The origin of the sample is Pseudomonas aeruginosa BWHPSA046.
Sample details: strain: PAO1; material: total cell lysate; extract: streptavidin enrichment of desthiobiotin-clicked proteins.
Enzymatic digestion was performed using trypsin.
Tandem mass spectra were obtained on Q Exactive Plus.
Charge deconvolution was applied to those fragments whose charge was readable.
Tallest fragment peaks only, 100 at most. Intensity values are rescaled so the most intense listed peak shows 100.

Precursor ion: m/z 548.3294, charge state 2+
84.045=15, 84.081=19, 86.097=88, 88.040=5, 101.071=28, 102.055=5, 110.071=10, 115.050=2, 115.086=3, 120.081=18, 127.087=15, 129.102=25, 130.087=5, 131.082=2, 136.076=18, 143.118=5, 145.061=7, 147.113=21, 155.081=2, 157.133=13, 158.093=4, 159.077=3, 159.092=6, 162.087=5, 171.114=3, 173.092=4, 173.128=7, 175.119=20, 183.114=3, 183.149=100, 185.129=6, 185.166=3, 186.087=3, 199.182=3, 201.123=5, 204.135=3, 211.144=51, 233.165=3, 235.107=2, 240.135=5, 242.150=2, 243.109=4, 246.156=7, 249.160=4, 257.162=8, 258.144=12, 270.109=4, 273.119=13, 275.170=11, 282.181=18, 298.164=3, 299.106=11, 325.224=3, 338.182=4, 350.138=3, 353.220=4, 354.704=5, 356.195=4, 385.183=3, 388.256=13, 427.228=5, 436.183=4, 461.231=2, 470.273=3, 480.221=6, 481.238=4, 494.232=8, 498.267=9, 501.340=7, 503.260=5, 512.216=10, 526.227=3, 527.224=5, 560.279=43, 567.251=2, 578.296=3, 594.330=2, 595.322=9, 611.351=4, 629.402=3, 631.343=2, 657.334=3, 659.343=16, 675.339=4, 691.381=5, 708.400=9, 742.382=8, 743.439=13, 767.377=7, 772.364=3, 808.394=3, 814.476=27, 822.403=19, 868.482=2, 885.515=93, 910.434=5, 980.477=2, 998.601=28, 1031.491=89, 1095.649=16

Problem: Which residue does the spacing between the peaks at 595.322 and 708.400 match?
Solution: The match is leucine or isoleucine (L/I): gap 113.078, residue mass 113.084.

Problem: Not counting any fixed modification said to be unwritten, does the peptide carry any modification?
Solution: Nope.

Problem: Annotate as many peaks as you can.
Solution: y1 = 147.113, y2 = 275.170, y3 = 388.256, y4 = 501.340, y5 = 629.402, y6 = 743.439, y7 = 814.476, y8 = 885.515, y9 = 998.601, b2 = 211.144, b3 = 282.181, b4 = 353.220, b6 = 595.322, b7 = 708.400, y1-H2O = 129.102, y1-NH3 = 130.087, y2-H2O = 257.162, y2-NH3 = 258.144, y8-NH3 = 868.482, b6-NH3 = 578.296, b7-NH3 = 691.381, a2 = 183.149, a4 = 325.224, p = 1095.649, int(LA-CO) = 157.133, int(AN-CO) = 158.093, int(LA) = 185.129, int(AN) = 186.087, int(QL) = 242.150, int(NQ) = 243.109, int(NQL) = 356.195, int(AANQ) = 385.183, int(ANQL) = 427.228, imm. Q-NH3 = 84.045, imm. K-NH3 = 84.081, imm. L/I = 86.097, imm. Q = 101.071

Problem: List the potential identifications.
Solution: PLAANQLIQK
Match probability: 99%